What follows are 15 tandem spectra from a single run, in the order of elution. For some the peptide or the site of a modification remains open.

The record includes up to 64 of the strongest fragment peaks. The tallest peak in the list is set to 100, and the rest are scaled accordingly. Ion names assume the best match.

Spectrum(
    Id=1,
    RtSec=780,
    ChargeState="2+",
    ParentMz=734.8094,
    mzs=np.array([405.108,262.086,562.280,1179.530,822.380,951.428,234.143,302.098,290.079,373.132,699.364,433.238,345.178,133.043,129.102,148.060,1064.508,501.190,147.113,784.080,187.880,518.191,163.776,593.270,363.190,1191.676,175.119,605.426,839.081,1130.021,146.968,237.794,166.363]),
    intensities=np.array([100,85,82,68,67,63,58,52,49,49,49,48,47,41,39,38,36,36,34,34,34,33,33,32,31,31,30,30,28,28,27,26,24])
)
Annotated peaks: y1 = 147.113; y3 = 363.190; y5 = 593.270; y7 = 822.380; y8 = 951.428; y9 = 1064.508; y10 = 1179.530; b2 = 290.079; b3 = 405.108; b4 = 518.191; y1-H2O = 129.102; y3-H2O = 345.178; a1 = 133.043; a2 = 262.086
Putative IDs:
1. C[+57.0215]EDLETQTQ[+0.9840]SEK (0.85)
2. C[+57.0215]EDLETQ[+0.9840]TQSEK (0.10)
Positional isomers that this scan does not fully resolve.
Error: +0.5 ppm | Protein match: Podocalyxin (PODXL, O00592) | Residues the ladder does not order: C1-E2, T6-Q7, T8-Q9, S10-E11

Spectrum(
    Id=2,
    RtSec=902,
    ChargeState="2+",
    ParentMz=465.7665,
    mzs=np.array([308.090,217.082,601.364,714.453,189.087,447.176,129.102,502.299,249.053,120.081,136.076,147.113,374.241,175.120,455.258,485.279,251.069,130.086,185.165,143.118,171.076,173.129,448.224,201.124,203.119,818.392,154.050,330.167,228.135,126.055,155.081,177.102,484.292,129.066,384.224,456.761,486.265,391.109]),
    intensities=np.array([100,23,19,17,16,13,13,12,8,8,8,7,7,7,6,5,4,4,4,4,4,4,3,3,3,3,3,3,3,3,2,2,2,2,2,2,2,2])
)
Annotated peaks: y1 = 147.113; y3 = 374.241; y4 = 502.299; y5 = 601.364; y6 = 714.453; b2 = 217.082; b3 = 330.167; y1-H2O = 129.102; y1-NH3 = 130.086; y2-NH3 = 201.124; y4-H2O = 484.292; y4-NH3 = 485.279; a2 = 189.087; p-H2O^2 = 456.761; int(VQK[+27.9949]) = 384.224
Putative IDs:
1. SELVQK[+27.9949]AK (0.85)
Error: +0.3 ppm | Protein match: 14-3-3 protein beta/alpha (YWHAB, P31946) | Residues the ladder does not order: S1-E2, K6-A7

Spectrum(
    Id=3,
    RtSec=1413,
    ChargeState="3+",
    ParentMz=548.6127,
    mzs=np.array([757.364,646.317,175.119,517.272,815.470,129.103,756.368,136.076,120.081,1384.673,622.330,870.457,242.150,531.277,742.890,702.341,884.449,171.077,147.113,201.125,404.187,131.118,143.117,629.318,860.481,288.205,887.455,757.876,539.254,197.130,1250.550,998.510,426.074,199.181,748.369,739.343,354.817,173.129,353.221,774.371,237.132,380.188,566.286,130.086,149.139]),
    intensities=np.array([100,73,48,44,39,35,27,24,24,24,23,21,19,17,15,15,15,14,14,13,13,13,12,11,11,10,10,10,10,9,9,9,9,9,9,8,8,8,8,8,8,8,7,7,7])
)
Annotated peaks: y1 = 175.119; y3 = 404.187; y4 = 517.272; y5 = 646.317; y6 = 774.371; y7 = 887.455; b2 = 242.150; b6 = 757.364; b7 = 870.457; b8 = 998.510; y6-H2O = 756.368; y11-H2O = 1384.673
Putative IDs:
1. LQEK[+14.0157]EDLQELNDR (0.50)
2. LQE[+14.0157]KEDLQELNDR (0.15)
3. LQEKE[+14.0157]DLQELNDR (0.15)
4. LQEKED[+14.0157]LQELNDR (0.10)
Positional isomers that this scan does not fully resolve.
Protein match: Prelamin-A/C (LMNA, P02545)

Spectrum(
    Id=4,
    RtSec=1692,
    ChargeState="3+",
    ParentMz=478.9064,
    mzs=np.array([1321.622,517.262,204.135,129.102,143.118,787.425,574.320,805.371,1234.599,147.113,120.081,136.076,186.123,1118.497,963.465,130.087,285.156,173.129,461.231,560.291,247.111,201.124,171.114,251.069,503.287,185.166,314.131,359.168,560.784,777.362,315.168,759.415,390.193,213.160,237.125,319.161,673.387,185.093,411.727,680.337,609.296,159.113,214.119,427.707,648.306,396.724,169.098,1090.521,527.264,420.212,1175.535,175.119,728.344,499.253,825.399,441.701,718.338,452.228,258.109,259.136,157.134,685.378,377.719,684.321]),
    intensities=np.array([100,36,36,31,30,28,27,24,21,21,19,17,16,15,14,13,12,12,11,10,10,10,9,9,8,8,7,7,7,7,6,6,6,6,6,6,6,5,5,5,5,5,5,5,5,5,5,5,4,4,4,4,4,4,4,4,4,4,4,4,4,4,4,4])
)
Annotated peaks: y1 = 147.113; y2 = 204.135; y4 = 420.212; y5 = 517.262; y5^2 = 259.136; y6 = 648.306; y9 = 963.465; y10^2 = 560.291; y11 = 1234.599; y12 = 1321.622; b2 = 201.124; b5^2 = 285.156; b7 = 787.425; y1-H2O = 129.102; y1-NH3 = 130.087; y2-H2O = 186.123; y3-H2O = 315.168; y5-H2O = 499.253; y7-H2O = 777.362; y11-NH3^2 = 609.296; a2 = 173.129; a7 = 759.415; int(PA) = 169.098; int(PS) = 185.093; int(SN[+0.9840]R) = 359.168; immonium F = 120.081
Putative IDs:
1. ISN[+0.9840]RPAFMPSEGK (0.75)
2. ISNR[+0.9840]PAFMPSEGK (0.05)
3. LSNR[+0.9840]PAFMPSEGK (0.05)

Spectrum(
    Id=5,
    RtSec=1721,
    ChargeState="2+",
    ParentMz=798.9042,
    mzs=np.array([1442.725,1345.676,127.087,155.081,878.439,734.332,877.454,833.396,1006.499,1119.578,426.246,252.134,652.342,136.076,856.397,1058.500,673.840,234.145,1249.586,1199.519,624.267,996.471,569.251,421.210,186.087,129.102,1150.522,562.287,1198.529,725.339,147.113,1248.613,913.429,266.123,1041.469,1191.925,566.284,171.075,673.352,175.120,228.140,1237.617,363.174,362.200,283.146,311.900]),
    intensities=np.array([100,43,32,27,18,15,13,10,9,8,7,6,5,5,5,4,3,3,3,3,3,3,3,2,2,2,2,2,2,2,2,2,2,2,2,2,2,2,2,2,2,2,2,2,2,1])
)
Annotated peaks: y1 = 175.120; y4 = 426.246; y6 = 652.342; y8 = 877.454; y9 = 1006.499; y10 = 1119.578; y11 = 1248.613; y12 = 1345.676; y13 = 1442.725; b2 = 155.081; b3 = 252.134; a2 = 127.087; int(PPPE) = 421.210; int(PPELQ[+0.9840]) = 566.284
Putative IDs:
1. GPPPELQ[+0.9840]PQPEGPPR (0.60)
2. GPPPELQPQ[+0.9840]PEGPPR (0.35)
Positional isomers that this scan does not fully resolve.
Protein match: Laminin subunit alpha-5 (LAMA5, O15230)

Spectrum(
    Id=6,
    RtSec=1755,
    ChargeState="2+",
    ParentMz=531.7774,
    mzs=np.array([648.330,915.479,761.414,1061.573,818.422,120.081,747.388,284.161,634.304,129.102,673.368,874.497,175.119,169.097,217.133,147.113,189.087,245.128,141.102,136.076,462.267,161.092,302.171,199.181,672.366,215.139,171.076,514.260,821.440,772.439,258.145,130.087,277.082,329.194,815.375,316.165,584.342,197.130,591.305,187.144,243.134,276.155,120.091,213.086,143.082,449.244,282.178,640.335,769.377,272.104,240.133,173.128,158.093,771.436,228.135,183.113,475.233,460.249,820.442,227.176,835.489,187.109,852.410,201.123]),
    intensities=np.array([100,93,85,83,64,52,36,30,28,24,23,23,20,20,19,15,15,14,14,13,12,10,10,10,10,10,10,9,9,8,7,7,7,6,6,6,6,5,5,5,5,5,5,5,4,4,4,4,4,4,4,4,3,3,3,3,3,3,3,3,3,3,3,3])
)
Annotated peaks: y1 = 147.113; y2 = 276.155; y5 = 634.304; y6 = 747.388; y7 = 818.422; y8 = 915.479; b2 = 245.128; b3 = 316.165; y1-H2O = 129.102; y1-NH3 = 130.087; y2-H2O = 258.145; a2 = 217.133; int(PAL) = 282.178; immonium F = 120.081
Putative IDs:
1. FPALTQEQ[+0.9840]K (0.98)
Error: +0.9 ppm | Protein match: Fructose-bisphosphate aldolase B (ALDOB, P05062) | Residues the ladder does not order: T5-E7

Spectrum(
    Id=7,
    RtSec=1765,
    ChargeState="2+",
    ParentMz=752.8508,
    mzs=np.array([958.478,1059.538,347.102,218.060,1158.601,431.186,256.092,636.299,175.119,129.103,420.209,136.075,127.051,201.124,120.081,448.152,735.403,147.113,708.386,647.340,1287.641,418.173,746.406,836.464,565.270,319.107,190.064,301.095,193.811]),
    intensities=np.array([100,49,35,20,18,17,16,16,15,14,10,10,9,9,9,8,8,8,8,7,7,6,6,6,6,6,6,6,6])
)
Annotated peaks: y1 = 147.113; y4 = 420.209; y6 = 647.340; y7 = 746.406; y9 = 958.478; y10 = 1059.538; y11 = 1158.601; y12 = 1287.641; b2 = 218.060; b3 = 347.102; y1-H2O = 129.103; a2 = 190.064; a3 = 319.107; int(VT) = 201.124
Putative IDs:
1. GC[+57.0215]EVTPDVNISGQ[+0.9840]K (0.90)
2. GC[+57.0215]EVTPDVN[+0.9840]ISGQK (0.05)
Positional isomers that this scan does not fully resolve.
Error: -0.3 ppm | Protein match: Fermitin family homolog 2 (FERMT2, Q96AC1) | Residues the ladder does not order: G1-C2, P6-D7, N9-I10, S11-Q13

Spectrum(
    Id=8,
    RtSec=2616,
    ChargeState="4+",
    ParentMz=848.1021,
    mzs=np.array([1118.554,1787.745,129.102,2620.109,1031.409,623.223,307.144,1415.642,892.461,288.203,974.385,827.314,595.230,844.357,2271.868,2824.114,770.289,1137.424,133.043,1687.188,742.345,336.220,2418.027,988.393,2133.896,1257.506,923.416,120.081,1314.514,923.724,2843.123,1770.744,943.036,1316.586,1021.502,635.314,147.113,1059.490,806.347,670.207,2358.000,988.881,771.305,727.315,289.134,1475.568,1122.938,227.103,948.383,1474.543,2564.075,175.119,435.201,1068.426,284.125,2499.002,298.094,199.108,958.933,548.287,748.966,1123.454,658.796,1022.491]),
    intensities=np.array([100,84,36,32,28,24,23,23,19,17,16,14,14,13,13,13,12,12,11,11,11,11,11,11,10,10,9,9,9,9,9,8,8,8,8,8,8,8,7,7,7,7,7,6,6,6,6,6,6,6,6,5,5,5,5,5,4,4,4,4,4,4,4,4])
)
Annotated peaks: y1 = 147.113; y2 = 307.144; y3 = 435.201; y4 = 548.287; y5 = 635.314; y8 = 892.461; y9 = 1021.502; y10 = 1118.554; y12 = 1415.642; y15 = 1787.745; y23 = 2620.109; b5 = 623.223; b6 = 770.289; b7 = 827.314; b8 = 974.385; b9 = 1031.409; b11 = 1257.506; b12 = 1314.514; b13 = 1474.543; b19 = 2271.868; y1-H2O = 129.102; y2-H2O = 289.134; y15-NH3 = 1770.744; b25-H2O = 2824.114; a5 = 595.230; int(PE-CO) = 199.108; int(PE) = 227.103; int(GPE) = 284.125; int(PC[+57.0215]DC[+57.0215]H) = 670.207; immonium F = 120.081; immonium C(cam) = 133.043
Putative IDs:
1. C[+39.9949]EVNHFGFGPEGC[+57.0215]KPC[+57.0215]DC[+57.0215]HPEGSLSLQC[+57.0215]K (0.70)

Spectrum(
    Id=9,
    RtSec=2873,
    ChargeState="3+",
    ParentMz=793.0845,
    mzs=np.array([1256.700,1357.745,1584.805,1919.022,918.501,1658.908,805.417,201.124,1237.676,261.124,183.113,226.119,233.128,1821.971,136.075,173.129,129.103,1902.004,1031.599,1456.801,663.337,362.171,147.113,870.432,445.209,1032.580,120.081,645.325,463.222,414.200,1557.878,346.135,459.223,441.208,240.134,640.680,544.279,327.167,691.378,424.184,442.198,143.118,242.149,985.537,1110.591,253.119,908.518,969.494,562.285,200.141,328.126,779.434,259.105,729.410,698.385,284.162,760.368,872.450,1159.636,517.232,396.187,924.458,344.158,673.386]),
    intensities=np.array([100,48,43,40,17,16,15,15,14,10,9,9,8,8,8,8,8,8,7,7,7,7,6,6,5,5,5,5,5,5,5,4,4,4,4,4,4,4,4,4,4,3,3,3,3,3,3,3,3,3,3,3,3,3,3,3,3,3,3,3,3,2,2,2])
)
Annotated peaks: y1 = 147.113; y5 = 691.378; y6 = 805.417; y7 = 918.501; y8 = 1031.599; y9 = 1159.636; y10 = 1256.700; y11 = 1357.745; y12 = 1456.801; y13 = 1557.878; y13^2 = 779.434; y14 = 1658.908; y15 = 1821.971; y16 = 1919.022; b2 = 201.124; b5 = 459.223; y1-H2O = 129.103; y3-NH3 = 445.209; y16-NH3 = 1902.004; b2-H2O = 183.113; b3-H2O = 240.134; b4-H2O = 327.167; b5-H2O = 441.208; b5-NH3 = 442.198; a2 = 173.129; int(PQ) = 226.119; int(PY-CO) = 233.128; int(QI) = 242.149; int(GSN) = 259.105; int(PY) = 261.124; int(PYT-H2O) = 344.158; int(SGSN) = 346.135; int(PYT) = 362.171; int(PYTTV) = 562.285; int(PYTTVT) = 663.337; immonium Y = 136.075
Putative IDs:
1. LSGSNPYTTVTPQIINSK[+14.0157]WEK (0.80)
2. LSGSNPYTTVTPQIINSKWE[+14.0157]K (0.05)
Positional isomers that this scan does not fully resolve.
Protein match: Alpha-actinin-4 (ACTN4, O43707)

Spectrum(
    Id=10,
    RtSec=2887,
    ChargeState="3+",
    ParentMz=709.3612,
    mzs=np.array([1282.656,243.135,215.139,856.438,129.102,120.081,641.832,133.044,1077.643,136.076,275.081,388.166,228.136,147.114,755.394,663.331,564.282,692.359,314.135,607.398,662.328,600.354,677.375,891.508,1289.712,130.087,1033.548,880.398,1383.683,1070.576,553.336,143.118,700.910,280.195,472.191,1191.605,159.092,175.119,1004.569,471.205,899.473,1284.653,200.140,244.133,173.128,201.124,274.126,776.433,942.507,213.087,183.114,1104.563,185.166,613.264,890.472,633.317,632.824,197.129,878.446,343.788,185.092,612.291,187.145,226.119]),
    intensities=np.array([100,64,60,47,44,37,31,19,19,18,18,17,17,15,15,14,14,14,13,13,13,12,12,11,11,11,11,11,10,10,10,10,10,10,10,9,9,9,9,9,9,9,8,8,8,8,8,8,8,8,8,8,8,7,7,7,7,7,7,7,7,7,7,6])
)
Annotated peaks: y1 = 147.114; y4 = 553.336; y6 = 755.394; y7 = 856.438; y9 = 1070.576; y11 = 1282.656; y11^2 = 641.832; y12^2 = 692.359; b2 = 243.135; y1-H2O = 129.102; y1-NH3 = 130.087; y11-H2O^2 = 632.824; y11-NH3^2 = 633.317; b5-NH3 = 613.264; a2 = 215.139; int(PD-CO) = 185.092; int(NL-CO) = 200.140; int(PD) = 213.087; int(NL) = 228.136; int(C[+57.0215]N) = 275.081; int(TPD) = 314.135; int(IC[+57.0215]N) = 388.166; immonium C(cam) = 133.044; immonium Y = 136.076
Putative IDs:
1. LEIC[+57.0215]NLTPDTLTSDTYK[+14.0157]K (0.40)

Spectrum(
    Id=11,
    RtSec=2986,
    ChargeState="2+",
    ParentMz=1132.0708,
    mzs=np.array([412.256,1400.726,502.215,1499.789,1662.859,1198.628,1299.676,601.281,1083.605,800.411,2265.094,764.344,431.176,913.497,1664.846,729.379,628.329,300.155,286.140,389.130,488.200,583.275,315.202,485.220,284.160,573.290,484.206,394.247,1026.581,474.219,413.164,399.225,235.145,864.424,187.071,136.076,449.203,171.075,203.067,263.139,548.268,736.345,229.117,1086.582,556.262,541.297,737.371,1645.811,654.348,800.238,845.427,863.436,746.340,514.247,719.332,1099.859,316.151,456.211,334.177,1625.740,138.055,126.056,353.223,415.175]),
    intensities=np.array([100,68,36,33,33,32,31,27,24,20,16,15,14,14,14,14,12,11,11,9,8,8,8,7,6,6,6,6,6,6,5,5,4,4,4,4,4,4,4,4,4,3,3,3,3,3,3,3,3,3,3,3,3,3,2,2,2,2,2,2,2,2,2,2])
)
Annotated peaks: y3 = 315.202; y4 = 412.256; y5 = 541.297; y6 = 628.329; y7 = 729.379; y8 = 800.411; y9 = 913.497; y10 = 1026.581; y11 = 1083.605; y12 = 1198.628; y13 = 1299.676; y14 = 1400.726; y15 = 1499.789; y16 = 1662.859; b2 = 203.067; b3 = 316.151; b4 = 431.176; b5 = 502.215; b6 = 601.281; b7 = 764.344; y4-H2O = 394.247; b4-H2O = 413.164; b5-H2O = 484.206; b6-H2O = 583.275; b7-H2O = 746.340; a5 = 474.219; a6 = 573.290; a7 = 736.345; int(DA) = 187.071; int(DI) = 229.117; int(VY-CO) = 235.145; int(VY) = 263.139; int(DAV) = 286.140; int(IDA) = 300.155; int(AVY) = 334.177; int(IDAV) = 399.225; int(DAVY) = 449.203; immonium Y = 136.076
Putative IDs:
1. SDIDAVYVTTN[+0.9840]GIIATSEPPAK (0.99)
Error: +0.1 ppm | Protein match: Nidogen-1 (NID1, P14543) | Residues the ladder does not order: S1-D2, P20-K22

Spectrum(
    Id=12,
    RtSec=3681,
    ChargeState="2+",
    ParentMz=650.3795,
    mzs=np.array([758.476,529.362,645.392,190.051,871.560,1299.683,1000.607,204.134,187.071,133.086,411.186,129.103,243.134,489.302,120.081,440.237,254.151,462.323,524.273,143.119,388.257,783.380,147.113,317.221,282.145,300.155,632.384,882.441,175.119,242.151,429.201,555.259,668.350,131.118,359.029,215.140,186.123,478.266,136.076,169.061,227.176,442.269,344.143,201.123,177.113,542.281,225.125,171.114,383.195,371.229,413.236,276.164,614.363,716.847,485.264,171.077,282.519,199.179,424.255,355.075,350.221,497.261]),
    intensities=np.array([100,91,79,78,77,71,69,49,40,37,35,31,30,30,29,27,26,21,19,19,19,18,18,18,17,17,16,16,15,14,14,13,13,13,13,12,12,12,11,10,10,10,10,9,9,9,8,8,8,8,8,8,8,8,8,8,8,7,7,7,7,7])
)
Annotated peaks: y1 = 147.113; y2 = 204.134; y3 = 317.221; y4 = 388.257; y5 = 489.302; y6 = 645.392; y7 = 758.476; y8 = 871.560; y9 = 1000.607; b2 = 187.071; b3 = 300.155; b4 = 429.201; b5 = 542.281; y1-H2O = 129.103; y2-H2O = 186.123; y4-NH3 = 371.229; b2-H2O = 169.061; b3-H2O = 282.145; b4-H2O = 411.186; b5-H2O = 524.273; int(GL-CO) = 143.119; int(GL) = 171.114; int(LL-CO) = 199.179; int(LE-CO) = 215.140; int(LE-H2O) = 225.125; int(LL) = 227.176; int(AIG) = 242.151; int(LE) = 243.134; int(GLEL) = 413.236
Putative IDs:
1. EGLELLK[+27.9949]TAIGK (0.90)
Error: -0.1 ppm | Protein match: Alpha-enolase (ENO1, P06733) | Residues the ladder does not order: E1-G2

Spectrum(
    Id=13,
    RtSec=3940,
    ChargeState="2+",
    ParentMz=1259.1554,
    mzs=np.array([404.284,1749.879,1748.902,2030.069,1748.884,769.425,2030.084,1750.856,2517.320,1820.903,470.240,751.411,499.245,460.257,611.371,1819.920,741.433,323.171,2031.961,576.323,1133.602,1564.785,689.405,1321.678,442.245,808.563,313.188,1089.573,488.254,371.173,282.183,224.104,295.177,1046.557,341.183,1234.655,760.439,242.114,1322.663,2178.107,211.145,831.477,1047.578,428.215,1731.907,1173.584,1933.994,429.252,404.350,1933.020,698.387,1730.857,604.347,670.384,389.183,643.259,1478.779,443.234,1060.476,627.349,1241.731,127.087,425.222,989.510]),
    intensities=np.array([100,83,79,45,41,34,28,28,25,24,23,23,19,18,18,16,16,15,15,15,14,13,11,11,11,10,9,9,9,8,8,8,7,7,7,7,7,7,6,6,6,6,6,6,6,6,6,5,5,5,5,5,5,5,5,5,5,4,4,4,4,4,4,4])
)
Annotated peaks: y5 = 576.323; y6 = 689.405; y7 = 760.439; y8 = 831.477; y11 = 1046.557; y12 = 1133.602; y13 = 1234.655; y14 = 1321.678; y16 = 1564.785; y18 = 1748.884; y19 = 1819.920; y20 = 1933.020; y21 = 2030.069; b3 = 242.114; b4 = 341.183; b5 = 488.254; b7 = 698.387; b8 = 769.425; y18-H2O = 1730.857; b3-H2O = 224.104; b4-H2O = 323.171; b5-H2O = 470.240; b8-H2O = 751.411; a2 = 127.087; a4 = 313.188; a5 = 460.257; a8 = 741.433; p = 2517.320; int(PLA) = 282.183; int(PSSK[+27.9949]) = 428.215; int(FPLA) = 429.252; y18 iso1 = 1749.879
Putative IDs:
1. GPSVFPLAPSSK[+27.9949]STSGGTAALGC[+57.0215]LVK (0.90)
Error: +0.7 ppm | Residues the ladder does not order: G1-S3, P9-S10, S11-K12, G16-T18, G22-K26

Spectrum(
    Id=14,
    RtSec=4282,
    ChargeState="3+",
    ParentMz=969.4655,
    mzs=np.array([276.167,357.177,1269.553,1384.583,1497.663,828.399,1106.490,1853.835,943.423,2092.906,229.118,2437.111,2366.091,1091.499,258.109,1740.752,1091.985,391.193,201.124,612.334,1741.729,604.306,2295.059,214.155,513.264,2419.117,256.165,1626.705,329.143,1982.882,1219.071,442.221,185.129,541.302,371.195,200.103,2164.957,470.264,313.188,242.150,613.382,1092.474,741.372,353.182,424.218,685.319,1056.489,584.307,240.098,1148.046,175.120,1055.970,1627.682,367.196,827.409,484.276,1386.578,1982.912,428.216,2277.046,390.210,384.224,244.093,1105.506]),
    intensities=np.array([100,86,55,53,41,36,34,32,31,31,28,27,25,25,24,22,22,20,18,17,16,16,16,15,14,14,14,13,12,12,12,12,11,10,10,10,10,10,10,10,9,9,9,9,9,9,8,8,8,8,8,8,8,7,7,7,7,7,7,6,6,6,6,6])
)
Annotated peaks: y1 = 175.120; y2 = 276.167; y3 = 391.193; y5 = 604.306; y6 = 741.372; y7 = 828.399; y8 = 943.423; y9 = 1106.490; y10 = 1269.553; y11 = 1384.583; y12 = 1497.663; y13 = 1626.705; y14 = 1740.752; y15 = 1853.835; y16 = 1982.882; y17^2 = 1055.970; y18^2 = 1091.499; y19 = 2295.059; y19^2 = 1148.046; y20 = 2366.091; y21 = 2437.111; y21^2 = 1219.071; b2 = 229.118; b3 = 357.177; b4 = 470.264; b5 = 541.302; b6 = 612.334; y17-H2O = 2092.906; y18-NH3 = 2164.957; y19-H2O = 2277.046; y21-H2O = 2419.117; a2 = 201.124; int(IA) = 185.129; int(AQ) = 200.103; int(QI-CO) = 214.155; int(EQ-H2O) = 240.098; int(QI) = 242.150; int(NE) = 244.093; int(IAA) = 256.165; int(EQ) = 258.109; int(QIA) = 313.188; int(EQI-H2O) = 353.182; int(EQI) = 371.195; int(QIAA) = 384.224
Putative IDs:
1. VEQIAAIAQELNELDYYDSHNVN[+0.9840]TR (0.90)
2. VEQIAAIAQELNELDYYDSHN[+0.9840]VNTR (0.05)
Positional isomers that this scan does not fully resolve.
Error: +0.6 ppm | Protein match: Alpha-actinin-4 (ACTN4, O43707) | Residues the ladder does not order: V1-E2, N21-V22

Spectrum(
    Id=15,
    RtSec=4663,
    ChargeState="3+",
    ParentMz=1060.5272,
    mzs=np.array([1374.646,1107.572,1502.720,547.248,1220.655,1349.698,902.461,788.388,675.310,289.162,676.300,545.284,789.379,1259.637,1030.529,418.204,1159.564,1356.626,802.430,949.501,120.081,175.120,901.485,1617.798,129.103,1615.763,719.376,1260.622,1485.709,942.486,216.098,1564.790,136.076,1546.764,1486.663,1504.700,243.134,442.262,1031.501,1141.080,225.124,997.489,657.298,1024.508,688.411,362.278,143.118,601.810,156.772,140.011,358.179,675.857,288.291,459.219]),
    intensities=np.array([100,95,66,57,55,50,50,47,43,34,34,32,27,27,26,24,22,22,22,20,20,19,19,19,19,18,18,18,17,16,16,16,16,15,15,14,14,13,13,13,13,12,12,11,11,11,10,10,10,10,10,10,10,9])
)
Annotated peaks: y1 = 175.120; y2 = 289.162; y3 = 418.204; y4 = 547.248; y5 = 675.310; y6 = 788.388; y7 = 901.485; y8 = 1030.529; y10 = 1259.637; y11 = 1374.646; y12 = 1502.720; y13 = 1615.763; y26^2 = 1546.764; b7 = 802.430; b8 = 949.501; b10 = 1107.572; b11 = 1220.655; b12 = 1349.698; b14 = 1564.790; y5-H2O = 657.298; y11-H2O = 1356.626; y12-NH3 = 1485.709; b10-H2O^2 = 545.284; int(SQ) = 216.098; int(LE-H2O) = 225.124; int(LE) = 243.134; immonium F = 120.081; immonium K(ac) = 143.118
Putative IDs:
1. SSKLTK[+42.0106]DFSALESQLQDTQELLQEENR (0.70)
2. SSK[+42.0106]LTKDFSALESQLQDTQELLQEENR (0.15)
Positional isomers that this scan does not fully resolve.
Protein match: Myosin-9 (MYH9, P35579)

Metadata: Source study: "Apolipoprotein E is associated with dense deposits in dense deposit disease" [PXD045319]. The biological material was derived from Homo sapiens. Sample details: material: laser-microdissected glomeruli (FFPE kidney biopsy). Proteins were cut into peptides with trypsin.